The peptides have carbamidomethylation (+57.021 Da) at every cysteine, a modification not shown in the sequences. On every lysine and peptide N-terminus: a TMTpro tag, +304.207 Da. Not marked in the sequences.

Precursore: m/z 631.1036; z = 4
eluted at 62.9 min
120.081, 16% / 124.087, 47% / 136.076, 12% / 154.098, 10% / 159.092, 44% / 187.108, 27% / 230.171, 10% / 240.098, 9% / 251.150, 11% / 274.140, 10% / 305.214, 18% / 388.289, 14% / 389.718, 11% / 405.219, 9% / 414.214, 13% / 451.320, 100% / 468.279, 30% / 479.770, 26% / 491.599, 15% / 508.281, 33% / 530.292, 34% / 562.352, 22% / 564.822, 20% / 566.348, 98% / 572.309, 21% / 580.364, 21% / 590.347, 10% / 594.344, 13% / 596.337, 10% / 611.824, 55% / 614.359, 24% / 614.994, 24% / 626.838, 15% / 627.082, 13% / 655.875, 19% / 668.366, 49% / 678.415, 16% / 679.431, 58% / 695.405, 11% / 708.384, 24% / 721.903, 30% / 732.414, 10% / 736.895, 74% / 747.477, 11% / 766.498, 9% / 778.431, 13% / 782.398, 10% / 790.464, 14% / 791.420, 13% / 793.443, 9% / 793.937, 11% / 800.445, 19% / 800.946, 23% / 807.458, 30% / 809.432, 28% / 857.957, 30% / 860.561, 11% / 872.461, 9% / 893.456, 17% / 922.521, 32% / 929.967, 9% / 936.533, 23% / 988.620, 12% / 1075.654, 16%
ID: TTSNTLHYIHIEQLDK
Estimated confidence: 99%
Next best: none close
Modifications: only the fixed ones
Calculated mass: 2520.3833 Da
Mass error: +0.8 ppm
Matched intensity: 55%
Backbone bonds with an ion: 13 of 15
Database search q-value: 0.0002
Neutral mass: 2520.385 Da
Order not fixed by the main ion series: T1-S3
Annotated peaks:
- 451.320: y1
- 566.348: y2
- 736.895: b10²⁺
- 679.431: y3
- 611.824: b8²⁺
- 668.366: b9²⁺
- 530.292: b7²⁺
- 922.521: b6
- 857.957: b12²⁺
- 809.432: b5
- 614.994: b13³⁺
- 708.384: b4
- 800.946: y10²⁺ M+1
- 936.533: y5
- 572.309: b12³⁺
- 800.445: y10²⁺
- 305.214: cleaved tag
- 491.599: b10³⁺
- 790.464: y4-NH3
- 414.214: internal-LHY
- 594.344: b3
- 791.420: b5-H2O
- 136.076: Imm-Y
- 251.150: internal-LH
- 793.443: b11²⁺

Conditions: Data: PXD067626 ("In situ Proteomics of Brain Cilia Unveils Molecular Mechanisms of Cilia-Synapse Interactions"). organism=Mus musculus. Sample details: extract: streptavidin-enriched biotinylated proteins; fraction: fraction 6. Proteins were digested with trypsin. The fragmentation method was HCD.